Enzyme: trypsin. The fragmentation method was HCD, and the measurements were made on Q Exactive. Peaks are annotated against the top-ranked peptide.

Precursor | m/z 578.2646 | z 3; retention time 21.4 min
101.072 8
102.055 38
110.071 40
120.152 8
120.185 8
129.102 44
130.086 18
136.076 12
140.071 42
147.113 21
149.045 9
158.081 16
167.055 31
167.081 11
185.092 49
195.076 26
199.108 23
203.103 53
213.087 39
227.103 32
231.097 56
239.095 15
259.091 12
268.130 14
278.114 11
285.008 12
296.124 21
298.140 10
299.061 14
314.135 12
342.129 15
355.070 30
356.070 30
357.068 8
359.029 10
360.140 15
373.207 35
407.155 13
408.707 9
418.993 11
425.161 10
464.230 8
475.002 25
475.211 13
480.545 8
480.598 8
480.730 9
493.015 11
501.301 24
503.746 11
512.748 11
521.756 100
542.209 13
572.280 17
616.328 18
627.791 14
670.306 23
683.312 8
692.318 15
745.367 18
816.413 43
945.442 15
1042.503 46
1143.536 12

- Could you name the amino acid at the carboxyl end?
  It is lysine (K).

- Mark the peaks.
  y1 147.113
y3 373.207
y4 501.301
y5 616.328
y6 745.367
y7 816.413
y7²⁺ 408.707
y8 945.442
y9 1042.503
y9²⁺ 521.756
y10 1143.536
y10²⁺ 572.280
b2 231.097
y1-H2O 129.102
y1-NH3 130.086
y8-H2O²⁺ 464.230
y9-H2O²⁺ 512.748
y11-H2O²⁺ 627.791
y12-H2O²⁺ 692.318
b2-H2O 213.087
b3-H2O 314.135
a1 102.055
a2 203.103
internal TP 199.108
internal PE 227.103
internal EE 259.091
internal PEA 298.140
internal TEE-H2O 342.129
internal TEE 360.140
internal PEAED 542.209
internal PEAEDK 670.306

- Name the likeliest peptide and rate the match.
  ETTEETPEAEDKPEK (prob. 0.98)

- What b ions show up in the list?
  b2.

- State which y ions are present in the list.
  y1, y3, y4, y5, y6, y7, y8, y9 and y10.

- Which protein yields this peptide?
  Ribosome quality control complex subunit NEMF homolog (Clbn, Q9VBX1), residues 215 to 229; it is shared, with other genes numbering 2.